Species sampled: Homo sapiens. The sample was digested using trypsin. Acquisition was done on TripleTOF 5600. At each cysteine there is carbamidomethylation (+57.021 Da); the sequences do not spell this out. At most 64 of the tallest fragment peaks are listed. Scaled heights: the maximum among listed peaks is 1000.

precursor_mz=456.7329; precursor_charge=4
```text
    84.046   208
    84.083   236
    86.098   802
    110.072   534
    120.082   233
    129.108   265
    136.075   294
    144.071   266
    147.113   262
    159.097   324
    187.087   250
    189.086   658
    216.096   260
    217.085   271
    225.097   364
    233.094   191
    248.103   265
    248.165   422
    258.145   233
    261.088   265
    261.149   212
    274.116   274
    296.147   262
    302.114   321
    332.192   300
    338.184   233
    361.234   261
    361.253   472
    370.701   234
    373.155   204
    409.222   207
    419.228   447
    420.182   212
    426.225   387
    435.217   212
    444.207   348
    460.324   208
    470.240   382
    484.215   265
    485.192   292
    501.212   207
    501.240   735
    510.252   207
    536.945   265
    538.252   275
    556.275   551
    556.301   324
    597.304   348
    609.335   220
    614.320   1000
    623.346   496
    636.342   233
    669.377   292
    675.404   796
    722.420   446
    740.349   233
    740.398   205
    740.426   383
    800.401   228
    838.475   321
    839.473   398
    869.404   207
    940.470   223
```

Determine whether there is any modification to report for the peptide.
No reportable modification.

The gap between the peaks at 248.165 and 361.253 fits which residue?
A residue mass of 113.084, that of leucine or isoleucine (L/I), matches the observed gap of 113.088.

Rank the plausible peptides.
KEENLADWYSQVITK
Match probability: 0.99
Could also be: none close

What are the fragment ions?
- 84.046: immonium E-H2O
- 84.083: immonium K-NH3
- 86.098: immonium L/I
- 136.075: immonium Y
- 147.113: y1
- 248.165: y2
- 258.145: b2
- 361.253: y3
- 373.155: int. ADW
- 460.324: y4
- 484.215: b4-NH3
- 501.240: b4
- 597.304: y10-NH3++
- 614.320: b5
- 675.404: y6
- 800.401: b7
- 838.475: y7

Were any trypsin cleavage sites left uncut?
Missed after K1; count 1.